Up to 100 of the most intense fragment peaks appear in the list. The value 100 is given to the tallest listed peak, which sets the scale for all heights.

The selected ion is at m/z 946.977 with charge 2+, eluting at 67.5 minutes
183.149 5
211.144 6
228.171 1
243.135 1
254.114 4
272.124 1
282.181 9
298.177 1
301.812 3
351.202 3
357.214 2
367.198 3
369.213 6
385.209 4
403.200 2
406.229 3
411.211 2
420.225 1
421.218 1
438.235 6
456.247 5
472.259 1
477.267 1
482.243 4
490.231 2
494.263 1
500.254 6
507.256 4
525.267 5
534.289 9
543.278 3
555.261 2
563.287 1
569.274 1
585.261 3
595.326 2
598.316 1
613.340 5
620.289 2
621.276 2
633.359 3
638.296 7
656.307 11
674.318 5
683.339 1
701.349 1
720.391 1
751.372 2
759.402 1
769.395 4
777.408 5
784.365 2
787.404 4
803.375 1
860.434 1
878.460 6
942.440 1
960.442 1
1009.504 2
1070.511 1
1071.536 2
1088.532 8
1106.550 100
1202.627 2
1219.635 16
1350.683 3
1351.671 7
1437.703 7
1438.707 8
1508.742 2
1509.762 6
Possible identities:
1. SSPLASMIPMTGSVGATGTK, 99%
Formula: C79H137N21O28S2; Explained intensity: 79%; Source protein: Uncharacterized protein (SMACR_04617, A0A8S9A4F5); Residues: 471-490; Species: Sordaria macrospora; Residues whose order the peaks leave open: S1-P3, T17-K20
Peaks accounted for:
1106.550  y12
1219.635  y13
656.307  b7-H2O
534.289  y6
282.181  internal-PLA
1438.707  y15 M+1
1088.532  y12-H2O
1437.703  y15
500.254  internal-PLASM
438.235  b5-H2O
211.144  internal-PL
369.213  internal-SPLA
878.460  y10
777.408  y9
613.340  internal-PLASMI
183.149  internal-PL-CO
674.318  b7
456.247  b5
525.267  b6-H2O
769.395  b8-H2O
787.404  b8
254.114  b3-H2O
385.209  b4
406.229  y4
633.359  y7
1350.683  y14
367.198  b4-H2O
543.278  b6
1009.504  y11
357.214  a4
1508.742  y16
403.200  internal-LASM
272.124  b3
720.391  y8
477.267  y5
298.177  internal-SPL
759.402  y9-H2O

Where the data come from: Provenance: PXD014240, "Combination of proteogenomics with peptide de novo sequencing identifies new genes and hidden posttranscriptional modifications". The sample comes from Sordaria macrospora. Digestion enzyme: trypsin.